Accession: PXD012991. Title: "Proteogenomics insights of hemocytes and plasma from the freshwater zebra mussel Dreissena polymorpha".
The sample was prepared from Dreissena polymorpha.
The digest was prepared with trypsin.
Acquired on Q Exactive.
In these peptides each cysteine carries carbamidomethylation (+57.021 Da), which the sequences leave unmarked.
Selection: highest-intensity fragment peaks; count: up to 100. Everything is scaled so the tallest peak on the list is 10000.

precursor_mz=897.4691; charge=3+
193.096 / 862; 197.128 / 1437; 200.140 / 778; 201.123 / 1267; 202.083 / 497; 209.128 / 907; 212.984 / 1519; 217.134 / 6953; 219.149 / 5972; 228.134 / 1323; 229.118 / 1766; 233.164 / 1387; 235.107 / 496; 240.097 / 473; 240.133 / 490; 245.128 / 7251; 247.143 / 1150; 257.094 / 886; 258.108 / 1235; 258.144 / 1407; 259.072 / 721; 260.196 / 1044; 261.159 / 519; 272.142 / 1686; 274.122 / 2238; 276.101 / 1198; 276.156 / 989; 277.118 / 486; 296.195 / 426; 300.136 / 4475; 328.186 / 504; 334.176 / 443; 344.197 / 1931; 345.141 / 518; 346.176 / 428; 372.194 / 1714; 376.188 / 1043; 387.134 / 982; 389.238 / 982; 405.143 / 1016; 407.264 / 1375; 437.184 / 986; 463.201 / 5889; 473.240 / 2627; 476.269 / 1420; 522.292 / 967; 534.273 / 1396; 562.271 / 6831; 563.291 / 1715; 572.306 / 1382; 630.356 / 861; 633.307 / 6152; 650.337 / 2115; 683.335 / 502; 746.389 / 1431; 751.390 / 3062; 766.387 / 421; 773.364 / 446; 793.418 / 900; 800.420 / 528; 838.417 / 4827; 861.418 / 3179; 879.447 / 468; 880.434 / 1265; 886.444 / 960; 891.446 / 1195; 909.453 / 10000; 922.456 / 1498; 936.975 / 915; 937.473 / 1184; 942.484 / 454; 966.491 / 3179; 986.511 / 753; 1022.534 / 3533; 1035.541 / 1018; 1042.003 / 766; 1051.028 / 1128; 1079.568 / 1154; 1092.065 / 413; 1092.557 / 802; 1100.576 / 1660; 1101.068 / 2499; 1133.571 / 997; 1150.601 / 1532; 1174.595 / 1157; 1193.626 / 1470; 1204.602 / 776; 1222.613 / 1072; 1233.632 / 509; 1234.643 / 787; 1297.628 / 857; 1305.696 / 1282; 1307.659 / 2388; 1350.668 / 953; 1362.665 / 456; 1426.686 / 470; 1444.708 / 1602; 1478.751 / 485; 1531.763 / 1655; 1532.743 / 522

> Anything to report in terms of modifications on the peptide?
No, nothing to report.

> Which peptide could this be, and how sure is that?
FVPFVEVLDLSHNNLSQTQDFLK, very high

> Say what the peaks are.
- 260.196: y(2)
- 407.264: y(3)
- 522.292: y(4)
- 751.390: y(6)
- 879.447: y(7)
- 966.491: y(8)
- 1079.568: y(9)
- 1193.626: y(10)
- 1307.659: y(11)
- 1444.708: y(12)
- 1531.763: y(13)
- 766.387: y(13)^2
- 880.434: y(15)^2
- 936.975: y(16)^2
- 986.511: y(17)^2
- 1051.028: y(18)^2
- 1100.576: y(19)^2
- 1222.613: y(21)^2
- 247.143: b(2)
- 344.197: b(3)
- 1426.686: y(12)-18
- 1092.065: y(19)-17^2
- 800.420: b(7)-18
- 1133.571: b(20)-18^2
- 219.149: a(2)
- 891.446: precursor-18^3
- 328.186: internal VEV
- 345.141: internal TQD
- 376.188: internal FVE
- 473.240: internal PFVE
- 572.306: internal PFVEV
- 937.473: y(16)^2 iso1
- 1092.557: y(19)-17^2 iso1
- 1101.068: y(19)^2 iso1

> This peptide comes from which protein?
Serine/threonine-protein kinase 11-interacting protein (DPMN_056836, A0A9D4CV64), residues 184 to 206.

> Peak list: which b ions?
b2 and b3.

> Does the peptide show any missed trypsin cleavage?
None.

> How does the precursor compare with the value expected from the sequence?
The mass error is +3.8 ppm, as the calculated m/z is 897.4657.